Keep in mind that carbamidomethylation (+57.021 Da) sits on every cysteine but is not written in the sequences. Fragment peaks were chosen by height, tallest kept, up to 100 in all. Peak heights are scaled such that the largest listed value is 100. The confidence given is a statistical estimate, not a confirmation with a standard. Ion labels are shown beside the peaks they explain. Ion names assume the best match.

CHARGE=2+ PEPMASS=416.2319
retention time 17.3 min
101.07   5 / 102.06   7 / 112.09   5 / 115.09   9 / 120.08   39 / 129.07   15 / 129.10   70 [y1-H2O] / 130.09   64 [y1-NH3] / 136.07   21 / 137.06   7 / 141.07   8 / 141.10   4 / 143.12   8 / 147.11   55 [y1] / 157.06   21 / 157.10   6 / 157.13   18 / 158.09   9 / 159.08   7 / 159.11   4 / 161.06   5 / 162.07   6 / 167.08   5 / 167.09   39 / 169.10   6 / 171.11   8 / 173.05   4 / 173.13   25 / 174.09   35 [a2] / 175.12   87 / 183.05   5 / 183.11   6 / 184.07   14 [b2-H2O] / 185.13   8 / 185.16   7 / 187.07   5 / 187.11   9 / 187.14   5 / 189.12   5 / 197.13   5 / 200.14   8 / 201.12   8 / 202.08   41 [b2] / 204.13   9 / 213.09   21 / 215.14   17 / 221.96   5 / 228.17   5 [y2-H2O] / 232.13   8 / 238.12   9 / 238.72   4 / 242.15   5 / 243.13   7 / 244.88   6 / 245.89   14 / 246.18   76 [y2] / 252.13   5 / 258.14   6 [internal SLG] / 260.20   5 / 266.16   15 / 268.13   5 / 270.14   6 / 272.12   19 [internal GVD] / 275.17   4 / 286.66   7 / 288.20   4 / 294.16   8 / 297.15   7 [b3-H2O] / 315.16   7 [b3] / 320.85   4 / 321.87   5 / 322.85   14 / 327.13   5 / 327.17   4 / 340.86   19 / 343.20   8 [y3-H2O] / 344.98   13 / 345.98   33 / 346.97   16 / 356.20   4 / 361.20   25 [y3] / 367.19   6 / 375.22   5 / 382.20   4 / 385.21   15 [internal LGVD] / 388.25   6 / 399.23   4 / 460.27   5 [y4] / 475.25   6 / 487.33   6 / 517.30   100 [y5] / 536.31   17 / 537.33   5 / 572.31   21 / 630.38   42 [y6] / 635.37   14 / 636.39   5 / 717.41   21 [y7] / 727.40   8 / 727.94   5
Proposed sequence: NSLGVDVK - almost certain
Mods: none
Chemical formula: C35H62N10O13
Error: -0.6 ppm
Backbone bonds with an ion: 7 of 7
Protein's organism: Bacillus subtilis
Observed mass: 830.449 Da

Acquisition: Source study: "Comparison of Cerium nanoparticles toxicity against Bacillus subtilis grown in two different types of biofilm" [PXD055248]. The material is from Bacillus subtilis. Peptides were generated by digestion with trypsin. The mass spectrometer used for acquisition was Q Exactive.